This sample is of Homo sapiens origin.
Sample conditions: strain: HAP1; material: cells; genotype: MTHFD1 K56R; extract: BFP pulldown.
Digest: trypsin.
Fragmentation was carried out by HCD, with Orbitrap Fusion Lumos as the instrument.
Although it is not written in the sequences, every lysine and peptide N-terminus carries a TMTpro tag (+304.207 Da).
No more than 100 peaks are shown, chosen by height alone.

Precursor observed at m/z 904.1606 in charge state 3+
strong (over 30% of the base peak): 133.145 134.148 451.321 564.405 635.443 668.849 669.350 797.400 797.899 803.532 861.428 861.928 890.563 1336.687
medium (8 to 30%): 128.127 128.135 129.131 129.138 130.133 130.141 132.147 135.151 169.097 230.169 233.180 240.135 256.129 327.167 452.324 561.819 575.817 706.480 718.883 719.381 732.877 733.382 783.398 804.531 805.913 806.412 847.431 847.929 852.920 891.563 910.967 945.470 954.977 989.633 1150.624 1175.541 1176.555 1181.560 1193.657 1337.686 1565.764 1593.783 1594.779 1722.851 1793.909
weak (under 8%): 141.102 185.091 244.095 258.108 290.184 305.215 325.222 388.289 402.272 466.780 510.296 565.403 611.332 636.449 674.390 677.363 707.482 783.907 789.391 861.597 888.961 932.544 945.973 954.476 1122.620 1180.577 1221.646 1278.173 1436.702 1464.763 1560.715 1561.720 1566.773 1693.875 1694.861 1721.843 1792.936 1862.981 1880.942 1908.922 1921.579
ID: TRELQSMADQEQVSPAAIK [99%]
Modifications: only the fixed ones | Chemical formula: C103[13C]14H198N28[15N]4O38S | Error: -0.6 ppm | Share of listed intensity explained: 79% | Backbone bonds with an ion: 14 of 18 | Protein match: Pyrroline-5-carboxylate reductase 1, mitochondrial (PYCR1, P32322) | Location: 265-283 | Protein's organism: Homo sapiens | Neutral mass: 2709.460 Da
Ion assignments: 128.127 tag reporter | 128.135 tag reporter | 129.131 tag reporter | 129.138 tag reporter | 130.133 tag reporter | 130.141 tag reporter | 132.147 tag reporter | 133.145 tag reporter | 134.148 tag reporter | 135.151 tag reporter | 141.102 internal-PA-CO | 169.097 internal-PA | 185.091 internal-SP | 240.135 internal-PAA | 244.095 internal-DQ | 256.129 internal-SPA | 258.108 internal-QE | 305.215 tag ion | 327.167 internal-SPAA | 402.272 y5++ | 451.321 y1+ | 452.324 y1+ isotope | 466.780 b5++ | 510.296 b6++ | 564.405 y2+ | 565.403 y2+ isotope | 575.817 b7++ | 611.332 b8++ | 635.443 y3+ | 636.449 y3+ isotope | 668.849 b9++ | 669.350 b9++ isotope | 706.480 y4+ | 707.482 y4+ isotope | 732.877 b10++ | 733.382 b10++ isotope | 797.400 b11++ | 797.899 b11++ isotope | 803.532 y5+ | 804.531 y5+ isotope | 852.920 b12-NH3++ | 861.428 b12++ | 861.928 b12++ isotope | 890.563 y6+ | 891.563 y6+ isotope | 910.967 b13++ | 932.544 b5+ | 945.470 b14-H2O++ | 945.973 b14-H2O++ isotope | 954.476 b14++ | 954.977 b14++ isotope | 989.633 y7+ | 1150.624 b7+ | 1336.687 b9+ | 1337.686 b9+ isotope | 1593.783 b11+ | 1594.779 b11+ isotope | 1721.843 b12+ | 1722.851 b12+ isotope